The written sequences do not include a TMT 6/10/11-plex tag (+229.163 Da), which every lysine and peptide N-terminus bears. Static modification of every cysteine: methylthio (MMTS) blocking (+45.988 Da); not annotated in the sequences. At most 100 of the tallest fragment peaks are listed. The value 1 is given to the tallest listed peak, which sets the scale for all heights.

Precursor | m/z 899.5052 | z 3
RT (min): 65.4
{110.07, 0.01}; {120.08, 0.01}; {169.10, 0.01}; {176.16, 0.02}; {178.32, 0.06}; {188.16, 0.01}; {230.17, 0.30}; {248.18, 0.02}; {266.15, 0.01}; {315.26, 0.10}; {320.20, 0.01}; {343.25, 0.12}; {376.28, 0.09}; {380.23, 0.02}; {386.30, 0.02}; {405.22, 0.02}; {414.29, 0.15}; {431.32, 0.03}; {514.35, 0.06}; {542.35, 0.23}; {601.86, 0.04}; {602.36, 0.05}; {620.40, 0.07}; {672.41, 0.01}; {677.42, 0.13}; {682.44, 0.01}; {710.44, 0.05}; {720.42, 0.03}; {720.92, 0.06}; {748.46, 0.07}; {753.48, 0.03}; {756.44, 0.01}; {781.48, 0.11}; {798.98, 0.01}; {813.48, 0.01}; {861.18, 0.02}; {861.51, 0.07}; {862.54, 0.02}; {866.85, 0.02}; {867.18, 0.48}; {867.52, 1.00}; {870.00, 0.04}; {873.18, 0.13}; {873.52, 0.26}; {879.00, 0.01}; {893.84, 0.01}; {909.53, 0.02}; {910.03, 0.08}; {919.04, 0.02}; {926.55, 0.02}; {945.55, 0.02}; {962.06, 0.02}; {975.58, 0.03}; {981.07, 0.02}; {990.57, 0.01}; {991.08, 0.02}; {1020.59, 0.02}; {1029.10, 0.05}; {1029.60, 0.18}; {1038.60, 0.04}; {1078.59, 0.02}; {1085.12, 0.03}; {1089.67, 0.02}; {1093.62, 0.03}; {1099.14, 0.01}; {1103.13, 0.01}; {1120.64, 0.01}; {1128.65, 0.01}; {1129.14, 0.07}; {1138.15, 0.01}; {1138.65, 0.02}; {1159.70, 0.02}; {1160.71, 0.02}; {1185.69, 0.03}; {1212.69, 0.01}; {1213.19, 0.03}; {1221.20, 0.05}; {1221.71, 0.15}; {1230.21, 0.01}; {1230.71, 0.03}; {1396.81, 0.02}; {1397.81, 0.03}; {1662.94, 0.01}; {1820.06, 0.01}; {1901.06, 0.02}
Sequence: IAQPAAPPARPAS(+79.97)ALNLAGPFK - 99%
Modifications: phosphorylation on S13; Chemical formula: C115[13C]8H201N30[15N]2O33P; Calculated monoisotopic mass: 2695.4981 Da; Mass error: -1.6 ppm; Bonds covered: 12 of 21; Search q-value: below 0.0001; Protein: Synaptopodin-2 (Synpo2, Q91YE8); Protein's organism: Mus musculus; Measured neutral mass: 2695.494 Da; Order taken from the database: P4-A5, A9-R10, P11-S13, A14-L17, P20-F21
Annotation: 376.28 -> y1; 620.40 -> y3; 677.42 -> y4; 748.46 -> y5; 1159.70 -> y9; 343.25 -> b1; 414.29 -> b2; 542.35 -> b3; 710.44 -> b5; 781.48 -> b6; 975.58 -> b8; 601.86 -> b10^2; 1396.81 -> y12-H3PO4; 909.53 -> y16-H3PO4^2; 1029.10 -> y19-H3PO4^2; 1128.65 -> y21-H3PO4^2; 861.51 -> b7-NH3; 1029.60 -> b9-NH3; 1185.69 -> b10-NH3; 720.42 -> b13-H3PO4^2; 1038.60 -> b20-H3PO4^2; 1078.59 -> b20-H2O^2; 315.26 -> a1; 386.30 -> a2; 514.35 -> a3; 682.44 -> a5; 753.48 -> a6; 866.85 -> parent-H3PO4^3; 893.84 -> parent-NH3^3; 266.15 -> int(APP); 120.08 -> immonium F; 230.17 -> intact tag; 602.36 -> b10^2 iso1; 1160.71 -> y9 iso1; 1397.81 -> y12-H3PO4 iso1

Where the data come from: Sample organism: Mus musculus. Recorded for this sample: strain: C57BL/6J; material: quadriceps muscle; extract: TiO2 phosphopeptide enrichment (acetyl-lysine flow-through); sex: female; mixed groups: young, aged, aged + Corylin, pooled reference. Digested with trypsin. Mass spectrometer: Orbitrap Fusion Lumos.